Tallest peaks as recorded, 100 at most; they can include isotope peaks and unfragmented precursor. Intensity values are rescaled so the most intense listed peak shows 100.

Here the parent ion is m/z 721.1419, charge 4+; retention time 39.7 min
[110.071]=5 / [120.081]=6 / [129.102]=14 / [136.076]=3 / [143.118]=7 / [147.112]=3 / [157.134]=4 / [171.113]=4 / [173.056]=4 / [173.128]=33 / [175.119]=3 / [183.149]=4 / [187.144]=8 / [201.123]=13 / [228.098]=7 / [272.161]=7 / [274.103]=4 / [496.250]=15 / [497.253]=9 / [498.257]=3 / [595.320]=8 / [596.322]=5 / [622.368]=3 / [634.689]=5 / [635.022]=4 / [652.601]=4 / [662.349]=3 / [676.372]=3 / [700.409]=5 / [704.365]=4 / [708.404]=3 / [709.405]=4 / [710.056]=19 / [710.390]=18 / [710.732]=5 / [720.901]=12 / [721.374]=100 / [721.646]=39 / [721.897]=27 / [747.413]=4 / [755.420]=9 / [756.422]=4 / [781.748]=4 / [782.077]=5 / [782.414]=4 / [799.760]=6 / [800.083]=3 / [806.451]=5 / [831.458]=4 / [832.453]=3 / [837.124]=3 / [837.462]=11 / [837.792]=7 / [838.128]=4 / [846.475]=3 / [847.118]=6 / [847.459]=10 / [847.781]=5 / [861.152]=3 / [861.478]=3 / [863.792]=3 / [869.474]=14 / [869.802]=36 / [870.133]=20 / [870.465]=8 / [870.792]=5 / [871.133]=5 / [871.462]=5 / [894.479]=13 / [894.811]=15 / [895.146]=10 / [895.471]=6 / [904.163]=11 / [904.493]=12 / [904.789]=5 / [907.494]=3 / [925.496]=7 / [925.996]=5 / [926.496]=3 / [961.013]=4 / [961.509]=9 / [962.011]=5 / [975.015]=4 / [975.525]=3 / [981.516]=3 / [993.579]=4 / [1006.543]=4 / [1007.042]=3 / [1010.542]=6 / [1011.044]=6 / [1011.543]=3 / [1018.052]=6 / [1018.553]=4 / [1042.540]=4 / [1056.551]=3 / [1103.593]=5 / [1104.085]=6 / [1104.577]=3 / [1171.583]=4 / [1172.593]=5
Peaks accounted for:
173.13 → a2
894.81 → y27+++ M+1
129.10 → y1-H2O
201.12 → b2
894.48 → y27+++
895.15 → y27+++ M+2
847.46 → y25+++ M+1
925.50 → y19++
272.16 → b3
120.08 → imm(F)
1011.04 → y21++ M+1
1010.54 → y21++
847.12 → y25+++
782.08 → y23+++ M+1
110.07 → imm(H)
926.00 → y19++ M+1
1103.59 → y22++
700.41 → y15++
975.02 → y20++
782.41 → y23+++ M+2
993.58 → y11
831.46 → y17++
781.75 → y23+++
622.37 → y13++
1011.54 → y21++ M+2
147.11 → y1
926.50 → y19++ M+2
676.37 → b7
Call: SLAAPVHWAVGMFDGVHLGHAGVIAAAVK, confident
Modified residues: none | Molecular formula: C133H205N37O33S | Precursor mass error: +5.7 ppm | Cleavages seen: 13 of 28 | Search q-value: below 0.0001 | Species: Akkermansia muciniphila | Stretches of unproven order: S1-L2, P5-V6, G11-M12, F13-D14, G15-V16, H17-L18, G19-V28
Likely co-fragmented peptide: DGTPLTARDLFYTKKEFADLVSYAR, charge 4, m/z 720.13; its peaks: b2 173.06, y1 175.12, b3 274.10, y4 496.25, y5 595.32, y6 708.40

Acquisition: The sample originates from Akkermansia muciniphila ATCC BAA-835. Conditions of this sample: strain: MucT (ATCC BAA-835); material: cells; medium: basal medium; treatment: vehicle control; time: 21 h. Cleavage enzyme: trypsin. Which instrument and fragmentation? Orbitrap Exploris 480 and HCD.